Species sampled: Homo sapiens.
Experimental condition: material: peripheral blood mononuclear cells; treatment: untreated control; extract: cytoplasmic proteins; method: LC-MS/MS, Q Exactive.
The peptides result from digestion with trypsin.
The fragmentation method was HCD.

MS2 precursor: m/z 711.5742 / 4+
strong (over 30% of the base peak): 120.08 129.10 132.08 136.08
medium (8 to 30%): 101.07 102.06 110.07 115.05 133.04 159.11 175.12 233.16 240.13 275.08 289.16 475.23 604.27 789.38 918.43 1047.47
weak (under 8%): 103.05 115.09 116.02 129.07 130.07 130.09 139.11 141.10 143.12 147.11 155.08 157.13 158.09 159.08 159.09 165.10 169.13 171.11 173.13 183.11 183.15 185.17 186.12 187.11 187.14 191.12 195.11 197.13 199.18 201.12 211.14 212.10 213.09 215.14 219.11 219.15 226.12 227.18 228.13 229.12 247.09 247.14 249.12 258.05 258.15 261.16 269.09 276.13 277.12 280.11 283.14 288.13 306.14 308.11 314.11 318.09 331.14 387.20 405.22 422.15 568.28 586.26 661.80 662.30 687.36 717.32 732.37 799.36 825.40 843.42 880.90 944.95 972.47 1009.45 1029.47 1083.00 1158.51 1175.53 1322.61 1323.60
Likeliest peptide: NC[+57.0215]FASVFEKYFQFQEEGKEGENR
Reliability: very high
Other possibilities: none found
Modifications: carbamidomethylation on C2 | Error: +0.7 ppm | Explained intensity: 57% | Protein: Actin-related protein 2/3 complex subunit 2 (ARPC2, O15144) | Position in protein: 119-141 | Taxon: Homo sapiens | Neutral mass: 2842.268 Da | Residues the ladder does not order: N1-C2, A4-V6, F7-E8, F11-Q12, G20-E21
Fragment assignments:
Q immonium 101.07
E immonium 102.06
F immonium 120.08
C(cam) immonium 133.04
Y immonium 136.08
y1-NH3 158.09
internal AS 159.08
internal SV-CO 159.11
y1 175.12
internal GK 186.12
internal SV 187.11
internal FA-CO 191.12
internal FA 219.11
internal VF-CO 219.15
internal EK-H2O 240.13
a2 247.09
internal VF 247.14
internal FE-CO 249.12
b2-NH3 258.05
internal EK 258.15
b2 275.08
internal FQ 276.13
internal FE 277.12
internal C[+57.0215]F-CO 280.11
internal FAS-H2O 288.13
y2 289.16
internal FAS 306.14
internal C[+57.0215]F 308.11
b3 422.15
y4 475.23
internal FEKY 568.28
internal YFQF 586.26
y5 604.27
y11++ 661.80
y11++ isotope 662.30
y12-NH3++ 717.32
y6 732.37
y7 789.38
y13++ 799.36
y14++ 880.90
y8 918.43
y15++ 944.95
y9 1047.47
y17++ 1083.00
y10 1175.53